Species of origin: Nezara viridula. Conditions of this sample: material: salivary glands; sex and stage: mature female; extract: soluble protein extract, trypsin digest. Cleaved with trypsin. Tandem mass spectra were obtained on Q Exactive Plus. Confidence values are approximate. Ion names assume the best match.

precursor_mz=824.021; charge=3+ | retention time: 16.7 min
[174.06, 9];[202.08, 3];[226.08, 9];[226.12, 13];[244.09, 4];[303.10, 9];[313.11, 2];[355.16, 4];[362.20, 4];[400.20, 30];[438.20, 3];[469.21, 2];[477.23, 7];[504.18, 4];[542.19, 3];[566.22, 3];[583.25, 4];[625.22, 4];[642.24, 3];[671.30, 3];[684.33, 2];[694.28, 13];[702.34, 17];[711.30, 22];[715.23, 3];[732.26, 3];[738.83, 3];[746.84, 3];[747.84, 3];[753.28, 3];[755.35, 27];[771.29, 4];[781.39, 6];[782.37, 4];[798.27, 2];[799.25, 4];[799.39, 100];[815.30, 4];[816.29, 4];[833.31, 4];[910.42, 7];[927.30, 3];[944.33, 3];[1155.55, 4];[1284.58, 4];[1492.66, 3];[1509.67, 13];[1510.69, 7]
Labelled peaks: y3 +NTK (362.20); y4 +D (477.23); y6 +PQ (702.34); y7 +P (799.39); y7 2+ (400.20); y10 +NNQ (1155.55); y11 +E (1284.58); y13 2+ +PQ (755.35); b1 +(+42.01)-M (174.06); b2 +E (303.10); b4 +NS (504.18); b6 +NN (732.26); b7 +T (833.31); y6-H2O (684.33); y7-H2O (781.39); y7-NH3 (782.37); y8-NH3 (910.42); y13-NH3 (1492.66); y13-NH3 2+ (746.84); b6-NH3 (715.23); b7-H2O (815.30); b7-NH3 (816.29); b8-NH3 (944.33); internal-NS (202.08); internal-EN-H2O (226.08); internal-QP (226.12); internal-EN (244.09); internal-PQE (355.16); internal-PQEN (469.21); internal-PQENN (583.25); internal-PQENNQ (711.30)
Peptide call: (+42.01)-MENSNNTQPQENNQPPQDNTK
Confidence: 99%
Formula: C97H152N32O42S
Explained intensity: 81%
Bonds covered: 12 of 20
Order taken from the database: N3-S4, P9-Q10, N12-Q14, P16-Q17, N19-K21